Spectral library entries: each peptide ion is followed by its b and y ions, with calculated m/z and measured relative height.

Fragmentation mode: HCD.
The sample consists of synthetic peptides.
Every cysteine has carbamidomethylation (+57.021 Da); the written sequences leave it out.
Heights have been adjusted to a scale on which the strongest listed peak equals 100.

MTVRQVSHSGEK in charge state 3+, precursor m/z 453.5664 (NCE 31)
147.113	33	y1
233.095	11	b2
279.138	7	y5 2+
308.665	5	b5 2+
333.177	10	y3
420.209	32	y4
470.245	9	b8 2+
488.265	5	b4
513.761	10	b9 2+
514.268	11	y9 2+
542.272	9	b10 2+
557.268	16	y5
563.802	42	y10 2+
606.793	25	b11 2+
614.326	100	y11 2+
616.324	20	b5
644.300	12	y6
715.392	11	b6
802.424	14	b7

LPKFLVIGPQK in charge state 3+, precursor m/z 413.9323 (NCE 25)
147.113	3	y1
186.616	3	y3 2+
211.144	3	b2
215.126	5	y4 2+
271.668	16	y5 2+
275.171	3	y2
300.199	3	b5 2+
321.203	1	y6 2+
339.239	2	b3
349.734	7	b6 2+
372.224	28	y3
429.246	100	y4
486.307	8	b4
515.326	7	y9 2+
542.330	81	y5
563.853	47	y10 2+
599.392	32	b5
641.398	9	y6
698.460	46	b6
754.482	4	y7
811.544	2	b7
901.551	10	y8

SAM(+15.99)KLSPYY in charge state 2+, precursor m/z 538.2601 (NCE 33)
159.076	31	b2
182.081	100	y1
306.112	13	b3
317.665	5	b6 2+
345.145	24	y2
366.191	25	b7 2+
434.207	5	b4
442.197	30	y3
547.291	22	b5
634.323	68	b6
731.376	6	b7
770.408	14	y6
894.439	14	b8
917.444	10	y7

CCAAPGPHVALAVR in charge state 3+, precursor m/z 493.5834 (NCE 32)
175.119	7	y1
321.069	9	b2
345.224	2	y3
383.240	6	y7 2+
392.106	11	b3
426.168	4	b8 2+
431.767	16	y8 2+
458.309	5	y4
460.277	15	y9 2+
463.143	4	b4
508.804	100	y10 2+
529.346	26	y5
544.322	22	y11 2+
579.841	11	y12 2+
617.217	5	b6
628.414	21	y6
659.856	5	y13 2+
765.473	8	y7
862.526	4	y8
919.547	9	y9
1016.600	8	y10

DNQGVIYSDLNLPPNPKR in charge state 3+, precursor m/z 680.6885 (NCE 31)
175.119	9	y1
230.077	16	b2
306.185	3	y5 2+
354.711	23	y6 2+
358.136	6	b3
400.267	9	y3
415.157	12	b4
514.226	5	b5
514.310	1	y4
524.817	4	y9 2+
582.330	2	y10 2+
611.362	13	y5
625.846	8	y11 2+
627.310	2	b6
707.378	16	y12 2+
708.415	100	y6
763.920	20	y13 2+
790.373	1	b7
813.454	4	y14 2+
821.499	9	y7
841.965	13	y15 2+
877.405	2	b8
905.994	1	y16 2+
935.542	10	y8
1048.626	5	y9
1163.653	3	y10
1250.685	6	y11
1413.749	5	y12